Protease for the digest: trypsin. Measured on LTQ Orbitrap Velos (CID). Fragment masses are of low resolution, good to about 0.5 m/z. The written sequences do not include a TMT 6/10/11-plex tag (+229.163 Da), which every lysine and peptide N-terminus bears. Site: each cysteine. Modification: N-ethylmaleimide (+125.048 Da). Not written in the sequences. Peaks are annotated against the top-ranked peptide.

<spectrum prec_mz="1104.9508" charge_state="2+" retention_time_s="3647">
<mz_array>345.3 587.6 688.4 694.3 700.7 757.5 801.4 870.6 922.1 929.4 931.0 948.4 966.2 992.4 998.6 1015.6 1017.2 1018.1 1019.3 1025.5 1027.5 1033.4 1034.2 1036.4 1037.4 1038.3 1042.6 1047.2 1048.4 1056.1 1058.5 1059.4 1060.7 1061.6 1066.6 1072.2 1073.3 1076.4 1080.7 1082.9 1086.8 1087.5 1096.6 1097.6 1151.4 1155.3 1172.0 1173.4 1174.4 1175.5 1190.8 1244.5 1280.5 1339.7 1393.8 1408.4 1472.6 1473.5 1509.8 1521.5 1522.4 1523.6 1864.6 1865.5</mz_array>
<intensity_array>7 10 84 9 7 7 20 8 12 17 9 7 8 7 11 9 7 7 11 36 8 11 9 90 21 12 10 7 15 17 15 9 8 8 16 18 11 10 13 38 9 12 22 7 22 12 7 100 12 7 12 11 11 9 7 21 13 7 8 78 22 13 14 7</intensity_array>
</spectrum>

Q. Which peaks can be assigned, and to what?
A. y7 at 1036.4, y8 +D at 1151.4, y9 +E at 1280.5, y10 +Q at 1408.4, y11 +L at 1521.5, y13 +CD at 1864.6, b1 +D at 345.3, b3 +CD at 688.4, b4 +L at 801.4, b5 +Q at 929.4, b6 +E at 1058.5, b7 +D at 1173.4, b8 +A at 1244.5, b9 +C at 1472.6, y6-NH3 at 948.4, y7-NH3 at 1019.3, y7 isotope at 1037.4, b6 isotope at 1059.4, b7 isotope at 1174.4, b9 isotope at 1473.5, y11 isotope at 1522.4, y13 isotope at 1865.5

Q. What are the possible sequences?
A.
1. DCDLQEDACYNCGR (confidence 99%)

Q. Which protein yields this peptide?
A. Isoform 2 of CCHC-type zinc finger nucleic acid binding protein (Cnbp, P53996-2), residues 59 to 72; the same sequence is also encoded elsewhere (other genes: 1).

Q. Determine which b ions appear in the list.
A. b1, b3, b4, b5, b6, b7, b8 and b9.

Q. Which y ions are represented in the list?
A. y7, y8, y9, y10, y11 and y13.

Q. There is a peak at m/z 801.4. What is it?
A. The peak at m/z 801.4 is b4: the first 4 residues (DCDL), charge 1+.